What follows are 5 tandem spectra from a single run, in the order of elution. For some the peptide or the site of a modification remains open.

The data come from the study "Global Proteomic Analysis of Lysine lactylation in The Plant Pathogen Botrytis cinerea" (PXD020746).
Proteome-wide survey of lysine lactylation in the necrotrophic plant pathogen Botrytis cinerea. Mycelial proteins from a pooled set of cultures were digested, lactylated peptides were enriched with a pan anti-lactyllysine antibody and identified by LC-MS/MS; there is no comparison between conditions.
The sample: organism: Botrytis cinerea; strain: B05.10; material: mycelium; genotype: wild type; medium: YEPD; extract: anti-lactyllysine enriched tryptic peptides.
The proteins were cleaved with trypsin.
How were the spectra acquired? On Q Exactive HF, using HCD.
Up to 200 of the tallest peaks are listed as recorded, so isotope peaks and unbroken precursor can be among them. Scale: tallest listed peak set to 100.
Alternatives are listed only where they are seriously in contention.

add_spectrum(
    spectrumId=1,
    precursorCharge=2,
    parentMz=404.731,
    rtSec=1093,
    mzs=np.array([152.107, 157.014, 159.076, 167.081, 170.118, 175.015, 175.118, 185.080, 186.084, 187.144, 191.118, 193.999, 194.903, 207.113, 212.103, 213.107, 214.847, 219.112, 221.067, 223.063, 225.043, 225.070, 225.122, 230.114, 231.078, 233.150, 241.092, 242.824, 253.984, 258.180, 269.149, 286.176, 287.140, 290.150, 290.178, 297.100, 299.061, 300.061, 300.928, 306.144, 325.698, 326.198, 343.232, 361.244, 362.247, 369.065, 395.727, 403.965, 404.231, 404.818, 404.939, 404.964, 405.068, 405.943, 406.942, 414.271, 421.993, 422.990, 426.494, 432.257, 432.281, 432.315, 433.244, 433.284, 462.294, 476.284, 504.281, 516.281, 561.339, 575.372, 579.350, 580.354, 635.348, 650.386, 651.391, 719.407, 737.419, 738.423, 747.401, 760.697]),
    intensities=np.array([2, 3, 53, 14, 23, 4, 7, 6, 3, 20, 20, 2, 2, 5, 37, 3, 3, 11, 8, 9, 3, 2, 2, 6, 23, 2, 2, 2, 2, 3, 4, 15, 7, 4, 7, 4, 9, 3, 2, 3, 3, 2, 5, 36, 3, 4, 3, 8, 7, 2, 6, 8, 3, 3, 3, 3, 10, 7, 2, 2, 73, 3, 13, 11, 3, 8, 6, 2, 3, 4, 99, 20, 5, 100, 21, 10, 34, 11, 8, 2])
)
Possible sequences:
1. ASAFAKK(+86.04) (0.60)
2. ASAFAK(+86.04)K (0.25)
Peak assignments (best match): 159.076 -> b2 | 191.118 -> AF-CO internal | 212.103 -> b3-H2O | 213.107 -> b3-H2O isotope | 219.112 -> AF internal | 230.114 -> b3 | 233.150 -> y1 | 290.150 -> AFA internal | 290.178 -> y4^2 | 306.144 -> SAF internal | 325.698 -> y5^2 | 343.232 -> y2-H2O | 361.244 -> y2 | 362.247 -> y2 isotope | 395.727 -> p-H2O^2 | 414.271 -> y3-H2O | 432.281 -> y3 | 433.284 -> y3 isotope | 561.339 -> y4-H2O | 579.350 -> y4 | 580.354 -> y4 isotope | 650.386 -> y5 | 651.391 -> y5 isotope | 719.407 -> y6-H2O | 737.419 -> y6 | 738.423 -> y6 isotope

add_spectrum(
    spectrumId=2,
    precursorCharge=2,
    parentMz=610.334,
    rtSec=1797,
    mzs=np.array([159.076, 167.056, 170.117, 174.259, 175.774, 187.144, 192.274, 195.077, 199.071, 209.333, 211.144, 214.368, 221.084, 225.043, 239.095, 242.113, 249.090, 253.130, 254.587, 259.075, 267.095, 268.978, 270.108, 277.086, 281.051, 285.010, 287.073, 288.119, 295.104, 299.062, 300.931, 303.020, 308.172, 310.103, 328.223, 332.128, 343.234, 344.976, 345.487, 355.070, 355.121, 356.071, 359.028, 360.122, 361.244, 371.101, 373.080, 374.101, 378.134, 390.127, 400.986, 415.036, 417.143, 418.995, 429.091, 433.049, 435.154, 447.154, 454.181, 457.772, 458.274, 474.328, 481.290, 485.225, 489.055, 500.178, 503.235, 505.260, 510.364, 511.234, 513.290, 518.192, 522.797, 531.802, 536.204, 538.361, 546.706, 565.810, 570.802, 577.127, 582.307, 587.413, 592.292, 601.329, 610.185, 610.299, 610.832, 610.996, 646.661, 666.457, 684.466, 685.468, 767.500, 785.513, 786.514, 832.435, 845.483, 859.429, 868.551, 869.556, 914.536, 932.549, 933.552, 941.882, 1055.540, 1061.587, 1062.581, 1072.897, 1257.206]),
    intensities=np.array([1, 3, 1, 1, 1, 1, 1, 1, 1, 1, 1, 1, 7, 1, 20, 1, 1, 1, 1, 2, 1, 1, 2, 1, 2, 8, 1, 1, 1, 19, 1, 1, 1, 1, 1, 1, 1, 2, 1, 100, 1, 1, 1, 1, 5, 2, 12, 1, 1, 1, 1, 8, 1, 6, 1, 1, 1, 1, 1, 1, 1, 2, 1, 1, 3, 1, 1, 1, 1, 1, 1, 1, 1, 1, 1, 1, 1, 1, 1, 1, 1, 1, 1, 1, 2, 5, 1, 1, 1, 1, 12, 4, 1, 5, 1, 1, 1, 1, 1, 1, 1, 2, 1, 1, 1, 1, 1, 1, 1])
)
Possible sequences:
1. ASEM(+15.99)TPLLK(+86.04)K (0.40)
Peak assignments: 159.076 -> b2 | 270.108 -> b3-H2O | 288.119 -> b3 | 343.234 -> y2-H2O | 361.244 -> y2 | 417.143 -> b4-H2O | 435.154 -> b4 | 457.772 -> y7-H2O^2 | 458.274 -> y7-H2O^2 isotope | 474.328 -> y3 | 518.192 -> b5-H2O | 536.204 -> b5 | 565.810 -> y9-H2O^2 | 587.413 -> y4 | 601.329 -> p-H2O^2 | 684.466 -> y5 | 685.468 -> y5 isotope | 767.500 -> y6-H2O | 785.513 -> y6 | 786.514 -> y6 isotope | 859.429 -> b8 | 868.551 -> y7-CH4SO | 869.556 -> y7-CH4SO isotope | 914.536 -> y7-H2O | 932.549 -> y7 | 933.552 -> y7 isotope | 1055.540 -> b9-H2O | 1061.587 -> y8

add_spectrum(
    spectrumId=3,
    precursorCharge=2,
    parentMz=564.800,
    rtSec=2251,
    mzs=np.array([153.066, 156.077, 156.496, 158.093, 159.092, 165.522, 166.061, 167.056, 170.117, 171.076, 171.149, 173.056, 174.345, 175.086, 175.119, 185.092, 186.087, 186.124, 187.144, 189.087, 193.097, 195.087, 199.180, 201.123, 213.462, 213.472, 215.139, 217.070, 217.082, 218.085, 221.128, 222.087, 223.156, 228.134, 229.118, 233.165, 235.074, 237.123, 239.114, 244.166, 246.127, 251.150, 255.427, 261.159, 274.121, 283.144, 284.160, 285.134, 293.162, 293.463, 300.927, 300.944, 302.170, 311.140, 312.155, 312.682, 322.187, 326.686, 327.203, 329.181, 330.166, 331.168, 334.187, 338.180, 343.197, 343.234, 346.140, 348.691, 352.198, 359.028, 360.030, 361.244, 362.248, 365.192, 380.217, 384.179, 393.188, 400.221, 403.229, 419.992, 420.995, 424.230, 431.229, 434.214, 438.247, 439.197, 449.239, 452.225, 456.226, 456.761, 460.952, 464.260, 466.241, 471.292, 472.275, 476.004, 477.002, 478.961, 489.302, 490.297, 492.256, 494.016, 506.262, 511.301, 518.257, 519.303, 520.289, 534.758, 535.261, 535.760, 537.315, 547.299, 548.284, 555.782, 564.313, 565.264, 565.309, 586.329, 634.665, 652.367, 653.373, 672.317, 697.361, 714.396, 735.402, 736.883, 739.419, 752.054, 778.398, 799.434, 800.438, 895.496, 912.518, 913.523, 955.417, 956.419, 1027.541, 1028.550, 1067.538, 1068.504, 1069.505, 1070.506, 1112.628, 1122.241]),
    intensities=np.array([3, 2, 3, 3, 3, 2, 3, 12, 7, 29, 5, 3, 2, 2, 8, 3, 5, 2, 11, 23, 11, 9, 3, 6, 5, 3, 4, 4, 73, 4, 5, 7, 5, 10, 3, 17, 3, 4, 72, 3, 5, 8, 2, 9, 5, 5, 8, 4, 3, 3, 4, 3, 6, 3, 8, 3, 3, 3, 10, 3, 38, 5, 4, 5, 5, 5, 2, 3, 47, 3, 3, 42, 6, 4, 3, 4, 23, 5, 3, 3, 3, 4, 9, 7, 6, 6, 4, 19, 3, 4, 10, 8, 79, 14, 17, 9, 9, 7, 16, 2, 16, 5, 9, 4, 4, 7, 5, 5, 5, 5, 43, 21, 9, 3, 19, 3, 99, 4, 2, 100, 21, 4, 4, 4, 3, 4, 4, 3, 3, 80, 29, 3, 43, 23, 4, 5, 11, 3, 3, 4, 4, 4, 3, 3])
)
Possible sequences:
1. TDLFYQK(+86.04)K (0.60)
2. TDLFYQKK(+86.04) (0.30)
Peak assignments (best match): 189.087 -> a2 | 217.082 -> b2 | 218.085 -> b2 isotope | 302.170 -> a3 | 312.155 -> b3-H2O | 326.686 -> y4^2 | 330.166 -> b3 | 331.168 -> b3 isotope | 343.234 -> y2-H2O | 361.244 -> y2 | 362.248 -> y2 isotope | 400.221 -> y5^2 | 439.197 -> FYQ internal | 456.761 -> y6^2 | 471.292 -> y3-H2O | 472.275 -> y3-NH3 | 489.302 -> y3 | 506.262 -> YQK(+86.04) internal | 652.367 -> y4 | 653.373 -> y4 isotope | 799.434 -> y5 | 800.438 -> y5 isotope | 895.496 -> y6-NH3 | 912.518 -> y6 | 913.523 -> y6 isotope | 1027.541 -> y7 | 1028.550 -> y7 isotope

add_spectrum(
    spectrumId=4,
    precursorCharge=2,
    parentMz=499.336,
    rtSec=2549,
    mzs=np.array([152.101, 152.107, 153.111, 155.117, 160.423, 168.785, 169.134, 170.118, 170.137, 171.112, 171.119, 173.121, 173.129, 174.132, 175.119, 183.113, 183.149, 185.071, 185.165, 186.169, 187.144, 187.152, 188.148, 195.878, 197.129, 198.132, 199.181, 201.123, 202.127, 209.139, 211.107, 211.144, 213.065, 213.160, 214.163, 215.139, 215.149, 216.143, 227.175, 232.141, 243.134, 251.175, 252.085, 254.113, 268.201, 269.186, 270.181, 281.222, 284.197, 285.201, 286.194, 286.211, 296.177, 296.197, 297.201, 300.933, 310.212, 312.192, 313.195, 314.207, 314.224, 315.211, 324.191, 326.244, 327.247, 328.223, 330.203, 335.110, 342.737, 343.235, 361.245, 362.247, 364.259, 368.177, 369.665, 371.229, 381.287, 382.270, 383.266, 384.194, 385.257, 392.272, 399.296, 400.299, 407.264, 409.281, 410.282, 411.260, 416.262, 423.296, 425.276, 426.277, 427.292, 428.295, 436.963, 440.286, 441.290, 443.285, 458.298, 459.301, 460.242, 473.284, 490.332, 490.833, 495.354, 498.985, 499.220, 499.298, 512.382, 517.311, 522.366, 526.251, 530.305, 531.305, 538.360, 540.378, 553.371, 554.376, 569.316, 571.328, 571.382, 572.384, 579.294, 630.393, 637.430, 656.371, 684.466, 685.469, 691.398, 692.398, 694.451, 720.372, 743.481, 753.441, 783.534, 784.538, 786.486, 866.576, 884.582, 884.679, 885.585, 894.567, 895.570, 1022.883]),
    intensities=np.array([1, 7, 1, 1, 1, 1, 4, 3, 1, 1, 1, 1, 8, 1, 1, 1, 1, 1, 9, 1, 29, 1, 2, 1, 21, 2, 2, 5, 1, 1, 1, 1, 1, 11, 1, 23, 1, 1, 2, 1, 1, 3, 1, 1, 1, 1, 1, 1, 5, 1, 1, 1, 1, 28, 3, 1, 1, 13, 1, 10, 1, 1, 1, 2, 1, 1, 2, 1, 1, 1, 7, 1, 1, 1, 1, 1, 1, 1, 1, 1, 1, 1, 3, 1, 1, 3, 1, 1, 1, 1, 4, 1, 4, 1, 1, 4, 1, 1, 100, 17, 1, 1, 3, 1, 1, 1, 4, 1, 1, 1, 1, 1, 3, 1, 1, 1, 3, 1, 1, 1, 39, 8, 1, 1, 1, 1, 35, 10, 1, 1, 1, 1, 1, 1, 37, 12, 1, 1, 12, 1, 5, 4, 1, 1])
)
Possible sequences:
1. LTVLLPK(+86.04)K (0.85)
Calculated mass: 996.6583 Da
Peak assignments: 173.129 -> TV-CO internal | 174.132 -> TV-CO internal isotope | 183.113 -> TV-H2O internal | 183.149 -> LP-CO internal | 185.165 -> VL-CO internal | 186.169 -> VL-CO internal isotope | 187.144 -> a2 | 188.148 -> a2 isotope | 197.129 -> b2-H2O | 198.132 -> b2-H2O isotope | 199.181 -> LL-CO internal | 201.123 -> TV internal | 202.127 -> TV internal isotope | 211.144 -> LP internal | 213.160 -> VL internal | 214.163 -> VL internal isotope | 215.139 -> b2 | 216.143 -> b2 isotope | 227.175 -> LL internal | 284.197 -> PK(+86.04)-CO internal | 285.201 -> PK(+86.04)-CO internal isotope | 286.194 -> y4^2 | 286.211 -> a3 | 296.197 -> b3-H2O | 297.201 -> b3-H2O isotope | 312.192 -> PK(+86.04) internal | 313.195 -> PK(+86.04) internal isotope | 314.207 -> b3 | 315.211 -> b3 isotope | 326.244 -> VLL internal | 327.247 -> VLL internal isotope | 342.737 -> y5^2 | 343.235 -> y2-H2O | 361.245 -> y2 | 362.247 -> y2 isotope | 392.272 -> y6^2 | 399.296 -> a4 | 400.299 -> a4 isotope | 409.281 -> b4-H2O | 410.282 -> b4-H2O isotope | 423.296 -> VLLP internal | 425.276 -> LPK(+86.04) internal | 426.277 -> LPK(+86.04) internal isotope | 427.292 -> b4 | 428.295 -> b4 isotope | 440.286 -> y3-H2O | 441.290 -> y3-H2O isotope | 458.298 -> y3 | 459.301 -> y3 isotope | 490.332 -> p-H2O^2 | 490.833 -> p-H2O^2 isotope | 512.382 -> a5 | 522.366 -> b5-H2O | 538.360 -> LLPK(+86.04) internal | 540.378 -> b5 | 553.371 -> y4-H2O | 554.376 -> y4-H2O isotope | 571.382 -> y4 | 572.384 -> y4 isotope | 637.430 -> b6 | 684.466 -> y5 | 685.469 -> y5 isotope | 783.534 -> y6 | 784.538 -> y6 isotope | 866.576 -> y7-H2O | 884.582 -> y7 | 885.585 -> y7 isotope

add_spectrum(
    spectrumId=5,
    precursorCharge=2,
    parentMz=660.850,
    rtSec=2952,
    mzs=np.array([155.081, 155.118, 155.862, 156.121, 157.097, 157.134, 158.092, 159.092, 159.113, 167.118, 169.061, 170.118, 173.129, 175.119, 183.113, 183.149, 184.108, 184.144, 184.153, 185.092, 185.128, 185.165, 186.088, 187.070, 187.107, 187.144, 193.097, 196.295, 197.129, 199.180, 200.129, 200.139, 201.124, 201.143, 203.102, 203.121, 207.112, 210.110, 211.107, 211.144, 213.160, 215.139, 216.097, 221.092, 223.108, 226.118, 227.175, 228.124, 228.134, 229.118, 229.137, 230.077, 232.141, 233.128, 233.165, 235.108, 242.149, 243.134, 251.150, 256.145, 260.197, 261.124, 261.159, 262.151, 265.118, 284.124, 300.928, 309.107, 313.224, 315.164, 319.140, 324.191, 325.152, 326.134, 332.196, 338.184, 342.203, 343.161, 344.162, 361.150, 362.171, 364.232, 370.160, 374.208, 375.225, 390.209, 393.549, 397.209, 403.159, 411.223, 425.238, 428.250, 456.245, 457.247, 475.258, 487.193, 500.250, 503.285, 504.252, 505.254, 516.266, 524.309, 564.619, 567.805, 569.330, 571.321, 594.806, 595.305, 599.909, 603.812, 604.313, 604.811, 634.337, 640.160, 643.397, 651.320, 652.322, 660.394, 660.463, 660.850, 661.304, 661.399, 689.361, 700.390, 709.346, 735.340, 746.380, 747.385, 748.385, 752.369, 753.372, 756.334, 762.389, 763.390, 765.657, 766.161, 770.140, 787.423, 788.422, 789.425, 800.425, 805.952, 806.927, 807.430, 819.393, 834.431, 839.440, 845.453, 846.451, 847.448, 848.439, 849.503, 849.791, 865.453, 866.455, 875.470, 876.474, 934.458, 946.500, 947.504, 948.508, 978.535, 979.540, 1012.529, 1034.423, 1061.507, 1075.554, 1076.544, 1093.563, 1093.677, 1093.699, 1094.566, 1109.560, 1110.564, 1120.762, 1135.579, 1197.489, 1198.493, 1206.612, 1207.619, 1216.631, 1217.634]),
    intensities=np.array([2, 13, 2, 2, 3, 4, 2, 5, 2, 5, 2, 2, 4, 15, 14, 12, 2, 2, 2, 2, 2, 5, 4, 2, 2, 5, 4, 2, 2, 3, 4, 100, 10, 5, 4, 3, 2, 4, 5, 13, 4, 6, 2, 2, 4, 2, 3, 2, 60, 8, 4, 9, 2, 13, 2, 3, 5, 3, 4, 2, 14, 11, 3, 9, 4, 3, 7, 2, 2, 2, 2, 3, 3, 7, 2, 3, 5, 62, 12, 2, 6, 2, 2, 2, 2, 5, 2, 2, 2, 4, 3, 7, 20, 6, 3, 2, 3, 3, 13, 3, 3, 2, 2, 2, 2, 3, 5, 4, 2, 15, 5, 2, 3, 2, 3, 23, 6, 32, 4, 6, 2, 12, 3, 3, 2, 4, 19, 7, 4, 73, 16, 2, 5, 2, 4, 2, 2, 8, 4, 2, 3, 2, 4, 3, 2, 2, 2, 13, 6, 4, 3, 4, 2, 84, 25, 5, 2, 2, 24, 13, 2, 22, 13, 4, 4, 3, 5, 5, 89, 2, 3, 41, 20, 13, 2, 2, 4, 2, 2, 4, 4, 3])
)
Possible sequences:
1. NIDILTFNQSR (0.99)
Calculated mass: 1319.6834 Da | Termini: one end was not made by the enzyme
Peak assignments: 158.092 -> y1-NH3 | 175.119 -> y1 | 187.144 -> LT-CO internal | 197.129 -> LT-H2O internal | 199.180 -> IL-CO internal | 200.139 -> a2 | 201.124 -> ID-CO internal | 201.143 -> a2 isotope | 211.107 -> b2-NH3 | 215.139 -> LT internal | 216.097 -> QS internal | 227.175 -> IL internal | 228.134 -> b2 | 229.118 -> ID internal | 229.137 -> b2 isotope | 262.151 -> y2 | 315.164 -> a3 | 325.152 -> b3-H2O | 326.134 -> b3-NH3 | 342.203 -> IDI internal | 343.161 -> b3 | 344.162 -> b3 isotope | 390.209 -> y3 | 428.250 -> a4 | 456.245 -> b4 | 457.247 -> b4 isotope | 504.252 -> y4 | 505.254 -> y4 isotope | 569.330 -> b5 | 651.320 -> y5 | 652.322 -> y5 isotope | 660.850 -> p^2 | 735.340 -> y6-NH3 | 752.369 -> y6 | 753.372 -> y6 isotope | 800.425 -> b7-NH3 | 865.453 -> y7 | 866.455 -> y7 isotope | 978.535 -> y8 | 979.540 -> y8 isotope | 1075.554 -> y9-H2O | 1076.544 -> y9-NH3 | 1093.563 -> y9 | 1094.566 -> y9 isotope